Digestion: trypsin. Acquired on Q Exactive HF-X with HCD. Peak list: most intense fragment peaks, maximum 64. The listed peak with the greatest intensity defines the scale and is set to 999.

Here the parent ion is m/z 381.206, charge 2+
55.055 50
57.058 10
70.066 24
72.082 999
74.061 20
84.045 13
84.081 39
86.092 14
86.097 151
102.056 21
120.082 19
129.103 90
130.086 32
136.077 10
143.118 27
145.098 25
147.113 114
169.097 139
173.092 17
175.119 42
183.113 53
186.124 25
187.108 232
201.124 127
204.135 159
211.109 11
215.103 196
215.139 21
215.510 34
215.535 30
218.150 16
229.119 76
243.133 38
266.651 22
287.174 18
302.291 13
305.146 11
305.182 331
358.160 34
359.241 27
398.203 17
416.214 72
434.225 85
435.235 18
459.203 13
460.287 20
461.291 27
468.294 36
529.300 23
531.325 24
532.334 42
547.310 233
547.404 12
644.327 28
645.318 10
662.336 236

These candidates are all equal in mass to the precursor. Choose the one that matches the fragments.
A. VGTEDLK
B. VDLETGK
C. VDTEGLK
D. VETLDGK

The answer is B. Looking at matched b and y ions, we get 2 for A, 7 for B, 4 for C and 4 for D.

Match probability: 0.99
Fragment assignments:
147.11,y1+
204.14,y2+
305.18,y3+
434.23,y4+
547.31,y5+
662.34,y6+
215.10,b2+
129.10,y1-H2O+
130.09,y1-NH3+
186.12,y2-H2O+
287.17,y3-H2O+
416.21,y4-H2O+
529.30,y5-H2O+
644.33,y6-H2O+
187.11,a2+
201.12,int. DL-CO
215.14,int. LE-CO
229.12,int. DL
243.13,int. LE
358.16,int. DLE
72.08,V immonium
74.06,T immonium
84.05,E-H2O immonium
84.08,K-NH3 immonium
86.10,L/I immonium
102.06,E immonium